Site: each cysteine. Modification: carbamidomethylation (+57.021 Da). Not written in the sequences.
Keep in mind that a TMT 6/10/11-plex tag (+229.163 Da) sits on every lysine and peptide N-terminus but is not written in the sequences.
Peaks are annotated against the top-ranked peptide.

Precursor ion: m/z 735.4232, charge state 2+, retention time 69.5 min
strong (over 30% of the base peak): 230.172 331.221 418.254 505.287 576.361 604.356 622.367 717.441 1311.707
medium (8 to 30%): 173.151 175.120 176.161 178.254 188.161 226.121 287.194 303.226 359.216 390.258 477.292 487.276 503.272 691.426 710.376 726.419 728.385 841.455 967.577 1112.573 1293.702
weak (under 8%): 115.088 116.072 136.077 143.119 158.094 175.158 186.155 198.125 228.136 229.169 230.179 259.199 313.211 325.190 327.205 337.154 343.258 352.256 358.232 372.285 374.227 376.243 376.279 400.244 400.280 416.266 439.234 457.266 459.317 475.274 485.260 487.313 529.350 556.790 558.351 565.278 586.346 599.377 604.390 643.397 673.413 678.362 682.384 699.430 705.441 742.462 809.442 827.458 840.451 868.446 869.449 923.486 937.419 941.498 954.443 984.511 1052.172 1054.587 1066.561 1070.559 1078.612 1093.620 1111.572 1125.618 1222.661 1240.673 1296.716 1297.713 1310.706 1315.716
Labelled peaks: -
Best candidate: no confident match
Precursor neutral mass: 1468.832 Da

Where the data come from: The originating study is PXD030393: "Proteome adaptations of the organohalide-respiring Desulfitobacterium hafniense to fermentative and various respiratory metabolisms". The sample was prepared from Desulfitobacterium hafniense DCB-2. Recorded for this sample: strain: DCB-2; material: cells; extract: OFF-Gel peptide fraction; fraction: 07. The digesting enzyme was trypsin. Instrument: Orbitrap Fusion Lumos, HCD.